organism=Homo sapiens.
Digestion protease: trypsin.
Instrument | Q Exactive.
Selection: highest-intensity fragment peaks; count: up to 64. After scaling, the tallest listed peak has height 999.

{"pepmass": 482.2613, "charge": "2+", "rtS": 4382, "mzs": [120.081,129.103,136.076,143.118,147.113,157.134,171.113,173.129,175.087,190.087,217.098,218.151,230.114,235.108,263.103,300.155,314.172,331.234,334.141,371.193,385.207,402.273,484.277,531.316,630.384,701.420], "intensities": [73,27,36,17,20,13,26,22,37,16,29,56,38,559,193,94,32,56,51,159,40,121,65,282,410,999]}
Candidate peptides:
1. DFAVEALAK	near certain
Modified residues: none
Molecular formula: C44H70N10O14
Share of listed intensity explained: 93%
Backbone bonds with an ion: 7 of 8
Measured neutral mass: 962.508 Da
Peptide ends: one end was not made by the enzyme
Labelled peaks: 120.081 -> immonium F, 129.103 -> y1-H2O, 143.118 -> int AV-CO, 147.113 -> y1, 171.113 -> int AV, 218.151 -> y2, 235.108 -> a2, 263.103 -> b2, 300.155 -> int AVE, 314.172 -> int EAL, 331.234 -> y3, 334.141 -> b3, 371.193 -> int AVEA, 385.207 -> int EALA, 402.273 -> y4, 531.316 -> y5, 630.384 -> y6, 701.420 -> y7